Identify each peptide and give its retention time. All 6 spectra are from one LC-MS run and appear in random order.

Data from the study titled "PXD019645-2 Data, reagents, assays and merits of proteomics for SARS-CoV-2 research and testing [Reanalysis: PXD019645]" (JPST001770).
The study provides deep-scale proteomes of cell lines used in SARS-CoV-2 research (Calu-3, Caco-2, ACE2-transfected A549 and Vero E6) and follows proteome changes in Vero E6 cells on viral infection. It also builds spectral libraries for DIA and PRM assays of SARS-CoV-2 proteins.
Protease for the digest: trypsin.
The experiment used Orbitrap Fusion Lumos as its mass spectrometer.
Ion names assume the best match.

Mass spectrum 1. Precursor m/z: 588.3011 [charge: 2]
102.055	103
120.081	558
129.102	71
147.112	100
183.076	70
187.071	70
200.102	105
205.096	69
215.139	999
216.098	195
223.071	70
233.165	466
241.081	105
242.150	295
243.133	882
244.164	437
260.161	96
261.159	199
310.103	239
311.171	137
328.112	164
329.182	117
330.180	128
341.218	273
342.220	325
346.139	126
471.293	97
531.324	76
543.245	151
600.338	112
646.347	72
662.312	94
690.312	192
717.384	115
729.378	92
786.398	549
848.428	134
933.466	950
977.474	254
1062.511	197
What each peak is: y1+ +K 147.112; y2+ +P 244.164; y4+ +NL 471.293; y5+ +E 600.338; y6+ +E 729.378; y7+ +G 786.398; y8+ +F 933.466; y9+ +E 1062.511; b2+ +LE 243.133; y1-H2O+ 129.102; a2+ 215.139; int GE 187.071; int FG 205.096; immonium E 102.055; immonium F 120.081
Candidates, best first:
1. LEFGEENLPK (prob. 99%)
Elution time: 10.1 minutes

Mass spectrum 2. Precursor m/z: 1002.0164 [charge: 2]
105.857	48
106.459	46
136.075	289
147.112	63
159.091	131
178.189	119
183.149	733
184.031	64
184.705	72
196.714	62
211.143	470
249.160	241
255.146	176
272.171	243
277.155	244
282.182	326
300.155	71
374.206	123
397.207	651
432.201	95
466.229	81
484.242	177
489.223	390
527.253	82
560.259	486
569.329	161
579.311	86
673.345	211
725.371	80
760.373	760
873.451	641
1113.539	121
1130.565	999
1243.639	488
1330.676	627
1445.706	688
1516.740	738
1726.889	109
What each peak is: y2+ +PR 272.171; y3+ +C(cam) 432.201; y4+ +G 489.223; y5+ +A 560.259; y8+ +LSL 873.451; y13+ 1445.706; y14+ +A 1516.740; y16+ +PL 1726.889; b2+ +LY 277.155; b3+ +P 374.206; b6+ +LAD 673.345; b7+ +S 760.373; b10+ +LQE 1130.565; b11+ +L 1243.639; b12+ +S 1330.676; y2-NH3+ 255.146; b10-NH3+ 1113.539; a2+ 249.160; int PL-CO 183.149; int PL 211.143; int PLA 282.182; int LAD 300.155; int PLAD 397.207; int PLADS 484.242; immonium Y 136.075
Candidates, best first:
1. LYPLADSLQELSLAGC(cam)PR (prob. 99%)
Elution time: 15.9 minutes

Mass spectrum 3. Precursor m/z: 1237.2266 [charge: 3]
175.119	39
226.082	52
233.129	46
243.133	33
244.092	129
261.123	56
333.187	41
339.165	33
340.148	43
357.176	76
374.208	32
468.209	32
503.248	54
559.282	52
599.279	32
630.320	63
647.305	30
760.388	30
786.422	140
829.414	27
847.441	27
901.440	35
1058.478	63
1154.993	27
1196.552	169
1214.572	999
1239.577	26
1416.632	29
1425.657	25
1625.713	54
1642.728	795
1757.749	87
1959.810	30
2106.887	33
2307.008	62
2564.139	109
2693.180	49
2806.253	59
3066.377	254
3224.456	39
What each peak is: y1+ +R 175.119; y3+ +SA 333.187; y5+ +PE 559.282; y6+ +A 630.320; y7+ +R 786.422; y8+ +D 901.440; y11+ +PSE 1214.572; y13+ +SD 1416.632; y15+ +PE 1642.728; y16+ +D 1757.749; y18+ +SD 1959.810; y19+ +F 2106.887; y21+ +SL 2307.008; y24+ +SGI 2564.139; y25+ +E 2693.180; y26+ +L 2806.253; y28+ +PY 3066.377; y30+ +GT 3224.456; b2+ +QD 244.092; b3+ +L 357.176; y11-H2O+ 1196.552; y11-NH3++ 599.279; y15-NH3+ 1625.713; b2-H2O+ 226.082; b3-H2O+ 339.165; b3-NH3+ 340.148; b4-H2O+ 468.209; int PY-CO 233.129; int LE 243.133; int PY 261.123; int PYL 374.208; int PYLE 503.248; int PYLESG 647.305
Candidates, best first:
1. QDLEGTPYLESGISLFSDDPESDPSEDRAPESAR (prob. 99%)
Elution time: 14.6 minutes

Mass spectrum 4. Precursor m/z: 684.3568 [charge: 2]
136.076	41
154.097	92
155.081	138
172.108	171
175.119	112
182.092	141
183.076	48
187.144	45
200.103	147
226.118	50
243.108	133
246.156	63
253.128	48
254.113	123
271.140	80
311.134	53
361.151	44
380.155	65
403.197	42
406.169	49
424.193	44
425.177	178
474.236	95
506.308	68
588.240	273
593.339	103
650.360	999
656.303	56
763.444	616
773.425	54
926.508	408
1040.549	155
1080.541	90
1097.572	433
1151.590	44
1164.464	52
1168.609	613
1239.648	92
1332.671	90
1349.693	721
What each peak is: y1+ +R 175.119; y2+ +A 246.156; y4+ +FL 506.308; y5+ +S 593.339; y6+ +G 650.360; y7+ +I 763.444; y8+ +Y 926.508; y9+ +N 1040.549; y10+ +G 1097.572; y11+ +A 1168.609; y12+ +A 1239.648; b2+ +QA 200.103; b3+ +A 271.140; y10-NH3+ 1080.541; y11-NH3+ 1151.590; b2-H2O+ 182.092; b2-NH3+ 183.076; b3-H2O+ 253.128; b3-NH3+ 254.113; b4-NH3+ 311.134; b5-H2O+ 424.193; b5-NH3+ 425.177; b6-NH3+ 588.240; a2+ 172.108; int AGN 243.108; int AGNY 406.169; immonium Y 136.076
Candidates, best first:
1. QAAGNYIGSFLAR (prob. 99%)
Elution time: 12.2 minutes

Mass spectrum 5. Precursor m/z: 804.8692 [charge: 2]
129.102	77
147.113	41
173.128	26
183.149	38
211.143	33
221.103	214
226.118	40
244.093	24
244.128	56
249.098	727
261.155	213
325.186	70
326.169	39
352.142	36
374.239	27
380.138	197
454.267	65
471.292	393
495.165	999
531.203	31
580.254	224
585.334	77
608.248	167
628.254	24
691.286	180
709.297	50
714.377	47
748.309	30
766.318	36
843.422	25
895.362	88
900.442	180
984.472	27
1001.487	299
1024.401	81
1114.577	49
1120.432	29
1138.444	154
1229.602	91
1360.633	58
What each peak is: y1+ +K 147.113; y2+ +N 261.155; y3+ +L 374.239; y4+ +P 471.292; y5+ +N 585.334; y6+ +E 714.377; y7+ +E 843.422; y8+ +G 900.442; y9+ +T 1001.487; y10+ +I 1114.577; y11+ +D 1229.602; y12+ +M 1360.633; b2+ +(pyro)-QH 249.098; b3+ +M 380.138; b4+ +D 495.165; b5+ +I 608.248; b6+ +T 709.297; b7+ +G 766.318; b8+ +E 895.362; b9+ +E 1024.401; b10+ +N 1138.444; y1-H2O+ 129.102; y2-NH3+ 244.128; y4-NH3+ 454.267; b6-H2O+ 691.286; b7-H2O+ 748.309; b10-H2O+ 1120.432; a2+ 221.103; a3+ 352.142; a5+ 580.254; int PL-CO 183.149; int PL 211.143; int EN 244.093; int NPL 325.186
Candidates, best first:
1. (pyro)-QHMDITGEENPLNK (prob. 99%)
Elution time: 10.2 minutes

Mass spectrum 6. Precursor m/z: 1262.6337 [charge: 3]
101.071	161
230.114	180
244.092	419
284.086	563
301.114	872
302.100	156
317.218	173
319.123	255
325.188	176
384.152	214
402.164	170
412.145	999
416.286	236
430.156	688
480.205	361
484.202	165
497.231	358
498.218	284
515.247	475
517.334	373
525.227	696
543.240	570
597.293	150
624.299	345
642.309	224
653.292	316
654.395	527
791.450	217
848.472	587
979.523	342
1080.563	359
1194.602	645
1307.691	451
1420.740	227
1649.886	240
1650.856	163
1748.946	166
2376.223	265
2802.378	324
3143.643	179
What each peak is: y3+ +GLK 317.218; y4+ +V 416.286; y5+ +T 517.334; y6+ +H 654.395; y7+ +H 791.450; y8+ +G 848.472; y9+ +M 979.523; y10+ +T 1080.563; y11+ +N 1194.602; y12+ +L 1307.691; y15+ +TQL 1649.886; y16+ +V 1748.946; y25+ 2802.378; b3+ +EGD 302.100; b4+ +Q 430.156; b5+ +I 543.240; b6+ +V 642.309; b3-H2O+ 284.086; b4-H2O+ 412.145; b5-H2O+ 525.227; b6-H2O+ 624.299; a4+ 402.164; a5+ 515.247; int TQ 230.114; int DQ 244.092; int GDQ 301.114; immonium Q 101.071
Candidates, best first:
1. EGDQIVGATIYFDNLQSGEVTQLLNTMGHHTVGLK (prob. 99%)
Elution time: 16.5 minutes